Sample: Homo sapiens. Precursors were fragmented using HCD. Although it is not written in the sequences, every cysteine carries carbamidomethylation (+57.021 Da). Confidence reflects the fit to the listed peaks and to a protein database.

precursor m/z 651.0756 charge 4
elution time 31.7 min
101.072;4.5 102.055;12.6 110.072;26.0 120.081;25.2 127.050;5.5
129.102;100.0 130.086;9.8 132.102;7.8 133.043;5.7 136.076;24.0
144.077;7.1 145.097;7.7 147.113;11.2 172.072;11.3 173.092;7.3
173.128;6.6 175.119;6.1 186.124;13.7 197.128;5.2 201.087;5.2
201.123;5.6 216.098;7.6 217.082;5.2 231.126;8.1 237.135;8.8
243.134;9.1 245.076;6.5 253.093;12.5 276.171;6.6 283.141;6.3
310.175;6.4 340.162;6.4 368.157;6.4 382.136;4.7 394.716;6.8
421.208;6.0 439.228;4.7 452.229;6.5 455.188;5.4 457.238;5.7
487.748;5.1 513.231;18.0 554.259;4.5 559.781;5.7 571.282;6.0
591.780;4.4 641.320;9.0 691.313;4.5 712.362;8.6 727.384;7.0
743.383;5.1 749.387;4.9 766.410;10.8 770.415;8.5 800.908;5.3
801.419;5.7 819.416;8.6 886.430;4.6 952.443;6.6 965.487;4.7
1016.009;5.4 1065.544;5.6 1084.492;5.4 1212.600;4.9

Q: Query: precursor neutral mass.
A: The m/z less the proton mass (1.00728), all multiplied by 4, is 2600.273 Da.

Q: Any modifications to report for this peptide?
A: Nope.

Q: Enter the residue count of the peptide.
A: Number of residues: 23.

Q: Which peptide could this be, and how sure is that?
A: NGDGKVTAEEFKLKDQEAKHDEL
P(correct): 99%

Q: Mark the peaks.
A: {"Imm-Q": 101.072, "Imm-E": 102.055, "Imm-H": 110.072, "Imm-F": 120.081, "y1": 132.102, "a2": 144.077, "b2": 172.072, "y2-H2O": 243.134, "int(HDE)": 382.136, "y7++": 421.208, "int(AKHD)": 452.229, "b5-NH3": 455.188, "int(QEAK)": 457.238, "y4": 513.231, "b6-NH3": 554.259, "b6": 571.282, "y5": 641.320, "y6": 712.362, "y12++": 727.384, "b8": 743.383, "y13++": 800.908, "y8-NH3": 952.443, "y16++": 965.487, "y17++": 1016.009, "y18++": 1065.544, "y9": 1084.492, "y10": 1212.600}

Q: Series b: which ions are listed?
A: b2, b6 and b8.

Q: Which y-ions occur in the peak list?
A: y1, y4, y5, y6, y7, y9, y10, y12, y13, y16, y17 and y18.